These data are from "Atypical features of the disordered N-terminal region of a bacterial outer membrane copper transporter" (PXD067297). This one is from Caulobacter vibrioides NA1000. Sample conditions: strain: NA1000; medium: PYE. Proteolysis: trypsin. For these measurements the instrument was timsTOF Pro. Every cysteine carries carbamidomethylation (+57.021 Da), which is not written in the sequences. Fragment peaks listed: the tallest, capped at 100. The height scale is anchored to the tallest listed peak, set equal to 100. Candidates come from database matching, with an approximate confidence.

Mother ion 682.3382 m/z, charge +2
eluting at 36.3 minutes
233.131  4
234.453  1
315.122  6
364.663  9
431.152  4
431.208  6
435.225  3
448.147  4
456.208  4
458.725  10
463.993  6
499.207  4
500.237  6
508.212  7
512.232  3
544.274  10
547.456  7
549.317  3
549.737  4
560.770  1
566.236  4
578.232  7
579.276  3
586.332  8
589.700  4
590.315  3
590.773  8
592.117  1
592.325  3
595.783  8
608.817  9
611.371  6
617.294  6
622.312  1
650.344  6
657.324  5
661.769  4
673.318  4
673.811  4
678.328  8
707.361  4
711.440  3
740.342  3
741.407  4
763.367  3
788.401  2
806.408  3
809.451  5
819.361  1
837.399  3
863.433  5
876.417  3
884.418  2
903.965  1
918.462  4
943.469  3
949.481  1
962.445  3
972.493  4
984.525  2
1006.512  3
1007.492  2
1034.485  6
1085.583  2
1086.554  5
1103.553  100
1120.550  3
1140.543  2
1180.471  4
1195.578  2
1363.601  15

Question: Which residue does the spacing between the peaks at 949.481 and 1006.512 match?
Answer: The gap comes to 57.031. The residue that fits is glycine (G), residue mass 57.021.

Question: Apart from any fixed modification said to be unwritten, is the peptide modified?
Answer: Yes. Modification(s): oxidation on M1.

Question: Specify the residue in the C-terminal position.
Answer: R, that is, arginine.

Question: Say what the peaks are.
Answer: 592.325: y5; 707.361: y6 +D; 949.481: y8 +LE; 1006.512: y9 +G; 1103.553: y10 +P; 608.817: y11²⁺ +I; 657.324: b6; 819.361: y7-NH3; 233.131: a2; 650.344: p-CH4SO²⁺; 673.811: p-NH3²⁺

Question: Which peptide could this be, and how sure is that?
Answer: M[+15.9949]IPGLEDAQFAR
P(correct): 99%

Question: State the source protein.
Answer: Methylenetetrahydrofolate--tRNA-(uracil-5-)-methyltransferase TrmFO (trmFO, Q9A566), residues 319 to 330.

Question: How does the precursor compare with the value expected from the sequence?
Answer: The theoretical value, m/z 682.3374, yields a relative error of +1.2 ppm.